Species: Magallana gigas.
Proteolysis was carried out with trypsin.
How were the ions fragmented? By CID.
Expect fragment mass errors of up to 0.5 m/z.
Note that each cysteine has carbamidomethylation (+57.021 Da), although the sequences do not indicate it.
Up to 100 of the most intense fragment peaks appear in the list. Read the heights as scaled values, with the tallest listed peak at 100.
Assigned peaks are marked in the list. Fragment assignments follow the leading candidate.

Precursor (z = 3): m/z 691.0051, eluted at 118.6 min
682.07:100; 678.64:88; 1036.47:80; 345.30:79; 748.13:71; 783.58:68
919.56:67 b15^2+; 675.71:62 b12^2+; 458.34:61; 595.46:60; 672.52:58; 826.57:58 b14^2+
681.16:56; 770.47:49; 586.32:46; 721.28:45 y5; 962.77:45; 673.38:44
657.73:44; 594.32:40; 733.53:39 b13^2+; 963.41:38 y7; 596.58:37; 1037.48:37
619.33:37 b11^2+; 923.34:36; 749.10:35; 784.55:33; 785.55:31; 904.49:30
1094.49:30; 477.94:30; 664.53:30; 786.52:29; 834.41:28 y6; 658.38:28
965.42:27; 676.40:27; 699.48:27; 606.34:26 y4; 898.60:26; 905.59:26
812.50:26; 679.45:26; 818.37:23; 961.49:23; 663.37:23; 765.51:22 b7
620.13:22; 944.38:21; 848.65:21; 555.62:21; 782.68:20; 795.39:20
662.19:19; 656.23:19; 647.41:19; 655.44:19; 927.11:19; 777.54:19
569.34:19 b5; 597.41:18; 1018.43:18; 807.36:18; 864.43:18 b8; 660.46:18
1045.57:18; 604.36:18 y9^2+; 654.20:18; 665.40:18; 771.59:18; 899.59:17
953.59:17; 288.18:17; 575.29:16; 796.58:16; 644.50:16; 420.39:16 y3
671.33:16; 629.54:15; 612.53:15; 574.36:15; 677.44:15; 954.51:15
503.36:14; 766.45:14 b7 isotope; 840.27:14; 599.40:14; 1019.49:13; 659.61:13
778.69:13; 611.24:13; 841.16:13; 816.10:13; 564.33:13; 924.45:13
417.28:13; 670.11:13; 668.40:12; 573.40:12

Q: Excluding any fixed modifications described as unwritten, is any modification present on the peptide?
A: No.

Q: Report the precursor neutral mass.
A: Result 2069.993 Da; calc: (m/z − 1.00728) × 3.

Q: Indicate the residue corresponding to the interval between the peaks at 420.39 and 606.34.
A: Here the gap is 185.95, a match for tryptophan (W) with its residue mass of 186.08.

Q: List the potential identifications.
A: KVEPDPVVDEEIDWWSK (0.99)

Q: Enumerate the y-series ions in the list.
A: y3, y4, y5, y6, y7 and y9.

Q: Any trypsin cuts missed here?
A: 1, C-terminal to K1.